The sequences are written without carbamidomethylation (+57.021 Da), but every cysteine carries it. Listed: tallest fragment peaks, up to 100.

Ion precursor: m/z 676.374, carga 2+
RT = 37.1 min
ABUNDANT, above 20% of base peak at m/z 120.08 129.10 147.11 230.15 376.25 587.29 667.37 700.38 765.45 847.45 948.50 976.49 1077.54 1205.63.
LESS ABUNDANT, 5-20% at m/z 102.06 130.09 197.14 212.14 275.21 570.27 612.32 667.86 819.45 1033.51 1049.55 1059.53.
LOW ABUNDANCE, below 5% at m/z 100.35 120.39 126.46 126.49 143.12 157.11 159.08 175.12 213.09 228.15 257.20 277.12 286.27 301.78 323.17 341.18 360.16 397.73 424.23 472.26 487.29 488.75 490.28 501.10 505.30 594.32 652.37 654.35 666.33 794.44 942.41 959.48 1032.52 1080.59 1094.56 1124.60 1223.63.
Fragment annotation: y1-H2O at 129.10, b8 at 976.49, b5 at 587.29, b9 at 1077.54, b10 at 1205.63, b7 at 847.45, b6 at 700.38, y1 at 147.11, TK internal at 230.15, p-H2O^2+ at 667.37, immonium F at 120.08, y3 at 376.25, y6 at 765.45, a8 at 948.50, a9 at 1049.55, y2 at 275.21, b9-H2O at 1059.53, y1-NH3 at 130.09, p-NH3^2+ at 667.86, a7 at 819.45, TK-H2O internal at 212.14, b5-NH3 at 570.27, immonium E at 102.06, y2-H2O at 257.20, b4 at 472.26, b10-H2O^2+ at 594.32, y9 at 1124.60, y5 at 652.37, PFD internal at 360.16, b2 at 228.15, y4 at 505.30, y4-H2O at 487.29, b7^2+ at 424.23, FE internal at 277.12, b8^2+ at 488.75
Top hit: RAPFDLFETKK (0.99)
Chemical formula: C63H98N16O17; Calculated mass: 1350.7296 Da; Bond coverage: 8 of 10; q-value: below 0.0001; Protein's organism: Sordaria macrospora; Residues whose order the peaks leave open: R1-A2, P3-F4

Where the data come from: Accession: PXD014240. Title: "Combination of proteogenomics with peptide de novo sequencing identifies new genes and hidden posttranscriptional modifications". Organism of origin: Sordaria macrospora. Recorded for this sample: strain: R19027 (wild type); genotype: wild type; genome: PRJNA391581; material: mycelium; time: 7 days; medium: BMM liquid medium; method: trypsin digestion, pH 8. Proteolysis was carried out with trypsin.